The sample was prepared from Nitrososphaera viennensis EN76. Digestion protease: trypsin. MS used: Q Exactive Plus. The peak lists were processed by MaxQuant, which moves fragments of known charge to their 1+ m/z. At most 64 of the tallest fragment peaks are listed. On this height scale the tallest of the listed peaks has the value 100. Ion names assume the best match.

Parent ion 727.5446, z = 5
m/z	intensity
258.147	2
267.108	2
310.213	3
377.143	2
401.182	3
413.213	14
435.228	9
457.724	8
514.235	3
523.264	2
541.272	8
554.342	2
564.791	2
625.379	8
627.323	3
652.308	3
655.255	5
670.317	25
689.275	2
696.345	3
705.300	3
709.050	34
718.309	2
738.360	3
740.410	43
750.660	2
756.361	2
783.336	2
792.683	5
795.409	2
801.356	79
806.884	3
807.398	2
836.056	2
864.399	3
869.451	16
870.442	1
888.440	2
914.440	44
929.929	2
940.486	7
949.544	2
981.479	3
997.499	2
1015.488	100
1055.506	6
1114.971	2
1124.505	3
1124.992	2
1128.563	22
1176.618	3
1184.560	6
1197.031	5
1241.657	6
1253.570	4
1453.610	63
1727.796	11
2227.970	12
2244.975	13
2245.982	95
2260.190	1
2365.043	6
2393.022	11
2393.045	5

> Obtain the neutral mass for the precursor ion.
3632.687 Da = 5 × (m/z − 1.00728).

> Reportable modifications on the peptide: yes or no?
No.

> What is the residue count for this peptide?
Residue count: 31.

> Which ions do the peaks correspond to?
413.213 [y3 +HEK] | 541.272 [y4 +Q] | 670.317 [y5 +E] | 801.356 [y6 +M] | 401.182 [y6^2+] | 914.440 [y7 +L] | 457.724 [y7^2+] | 1015.488 [y8 +T] | 1128.563 [y9 +I] | 564.791 [y9^2+] | 1241.657 [y10 +L] | 888.440 [y15^2+] | 554.342 [b5] | 625.379 [b6 +A] | 740.410 [b7 +D] | 869.451 [b8 +E] | 435.228 [b8^2+] | 940.486 [b9 +A] | 1055.506 [b10 +D] | 1184.560 [b11 +E] | 738.360 [b13^2+ +KY] | 806.884 [b14^2+ +H] | 1727.796 [b15 +D] | 864.399 [b15^2+] | 929.929 [b16^2+ +M] | 2245.982 [b20] | 2393.045 [b21 +F] | 1197.031 [b21^2+] | 1253.570 [b22^2+ +L] | 836.056 [b22^3+] | 258.147 [y2-H2O] | 523.264 [y4-H2O] | 652.308 [y5-H2O] | 2227.970 [b20-H2O] | 1114.971 [b20-NH3^2+] | 2365.043 [a21] | 267.108 [int. HE] | 377.143 [int. NDF]

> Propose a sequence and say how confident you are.
ILRGNADEADEKYHDMGTNDFLITLMEQHEK (prob. 0.99)

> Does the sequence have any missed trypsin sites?
2, namely after R3 and K12.

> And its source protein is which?
Ferritin, Dps family protein (dps4, A0A060HPT9), residues 132 to 162.

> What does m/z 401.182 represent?
Peak at m/z 401.182, assigned y6^2+: the last 6 residues (MEQHEK), charge 2+.